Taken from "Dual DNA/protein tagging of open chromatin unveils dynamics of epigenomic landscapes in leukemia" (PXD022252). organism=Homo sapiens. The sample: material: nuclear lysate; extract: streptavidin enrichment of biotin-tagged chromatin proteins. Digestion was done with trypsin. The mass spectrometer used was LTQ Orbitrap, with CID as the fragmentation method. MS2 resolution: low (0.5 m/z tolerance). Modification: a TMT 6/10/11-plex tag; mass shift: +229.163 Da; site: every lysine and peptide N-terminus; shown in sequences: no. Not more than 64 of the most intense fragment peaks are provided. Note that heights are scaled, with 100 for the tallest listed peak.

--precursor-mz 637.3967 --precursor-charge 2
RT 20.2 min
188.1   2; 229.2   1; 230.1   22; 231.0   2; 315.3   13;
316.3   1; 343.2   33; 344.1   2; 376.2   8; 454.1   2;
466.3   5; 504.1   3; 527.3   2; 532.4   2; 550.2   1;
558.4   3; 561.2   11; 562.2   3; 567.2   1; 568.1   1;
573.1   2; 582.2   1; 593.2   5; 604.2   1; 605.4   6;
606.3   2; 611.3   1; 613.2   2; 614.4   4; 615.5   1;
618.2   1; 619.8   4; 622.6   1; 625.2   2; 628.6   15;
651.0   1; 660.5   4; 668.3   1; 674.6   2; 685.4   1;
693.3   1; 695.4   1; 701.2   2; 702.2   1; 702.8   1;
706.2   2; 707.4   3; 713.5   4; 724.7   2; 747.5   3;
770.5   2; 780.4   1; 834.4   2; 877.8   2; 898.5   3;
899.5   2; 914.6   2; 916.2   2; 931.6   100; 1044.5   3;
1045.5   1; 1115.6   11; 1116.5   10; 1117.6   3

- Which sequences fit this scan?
  1. LPSSVGQK - almost certain, 99%

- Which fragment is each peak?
  315.3 is a1, 343.2 is b1, 376.2 is y1, 466.3 is y7++, 504.1 is y2, 561.2 is y3, 562.2 is y3 isotope, 614.4 is b4, 615.5 is b4 isotope, 628.6 is parent-H2O++, 660.5 is y4, 713.5 is b5, 747.5 is y5, 898.5 is b7, 899.5 is b7 isotope, 914.6 is y7-NH3, 931.6 is y7

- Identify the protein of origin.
  DNA methyltransferase 1-associated protein 1 (DMAP1, Q9NPF5), residues 329 to 336.

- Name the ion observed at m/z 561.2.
  You are looking at y3 at m/z 561.2, which corresponds to the last 3 residues (GQK), charge 1+.

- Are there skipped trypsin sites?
  Count: 0.

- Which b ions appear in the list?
  b1, b4, b5 and b7.